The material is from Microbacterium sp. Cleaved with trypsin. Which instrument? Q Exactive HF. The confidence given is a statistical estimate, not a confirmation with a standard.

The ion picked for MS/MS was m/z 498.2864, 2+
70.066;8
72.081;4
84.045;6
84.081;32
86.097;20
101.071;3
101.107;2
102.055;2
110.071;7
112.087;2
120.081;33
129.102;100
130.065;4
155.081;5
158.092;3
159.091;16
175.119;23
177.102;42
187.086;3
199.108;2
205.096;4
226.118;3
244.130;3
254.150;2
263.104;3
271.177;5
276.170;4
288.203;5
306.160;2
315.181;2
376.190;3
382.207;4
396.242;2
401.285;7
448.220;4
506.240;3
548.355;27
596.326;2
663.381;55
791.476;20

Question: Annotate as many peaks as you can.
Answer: 175.119 [y1], 288.203 [y2], 401.285 [y3], 548.355 [y4], 663.381 [y5], 791.476 [y6], 396.242 [y6^2], 205.096 [b2], 448.220 [b4], 158.092 [y1-17], 271.177 [y2-17], 187.086 [b2-18], 315.181 [b3-18], 177.102 [a2], 244.130 [internal-KD], 263.104 [internal-DF], 276.170 [internal-FK], 84.081 [imm K-17], 86.097 [imm L/I], 101.107 [imm K], 112.087 [imm R-17], 120.081 [imm F]

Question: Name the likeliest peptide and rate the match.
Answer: GFKDFLLR (confidence 95%)